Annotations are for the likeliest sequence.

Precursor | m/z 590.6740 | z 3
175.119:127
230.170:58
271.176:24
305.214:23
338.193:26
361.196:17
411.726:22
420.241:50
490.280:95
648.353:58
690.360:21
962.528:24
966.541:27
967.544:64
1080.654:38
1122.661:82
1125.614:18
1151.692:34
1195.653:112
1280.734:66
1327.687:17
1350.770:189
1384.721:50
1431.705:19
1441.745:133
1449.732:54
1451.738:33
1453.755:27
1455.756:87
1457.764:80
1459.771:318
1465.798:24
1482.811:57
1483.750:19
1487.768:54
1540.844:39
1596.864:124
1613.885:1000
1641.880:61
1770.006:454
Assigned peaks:
175.119 y1 +R
490.280 y4 +AMI
690.360 y6 +AE
1122.661 y7 +K(+304.21)
1350.770 y9 +LD
420.241 b1 +(+304.21)-D
648.353 b3 +LD
1080.654 b4 +K(+304.21)
1151.692 b5 +A
1280.734 b6 +E
1482.811 b8 +AM
271.176 y2-NH3
1465.798 b8-NH3
1770.006 precursor
305.214 intact tag
Best candidate: (+304.21)-DLDK(+304.21)AEAMIR
Match confidence: 0.99
Modified residues: a TMTpro tag on the N-terminus and a TMTpro tag on K4 | Elemental formula: C64[13C]14H134N16[15N]4O23S | Theoretical neutral mass: 1769.0003 Da | Error: -0.0 ppm | From protein: Plectin isoform X1 (LOC103048428, A0A9F3QTW4) | Taxon: Python bivittatus | Neutral mass: 1769.000 Da | Residues the ladder does not order: L2-D3, A7-M8

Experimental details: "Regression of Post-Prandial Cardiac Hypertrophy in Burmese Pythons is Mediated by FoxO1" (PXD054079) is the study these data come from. Origin (species): Python bivittatus. The sample: material: heart ventricle tissue; mixed: pooled feeding timepoints (TMT multiplex). The peptides come from proteins digested with trypsin. Recorded on Q Exactive HF-X. Peaks come from MaxQuant's processed lists, in which most multiply charged fragments are given as 1+.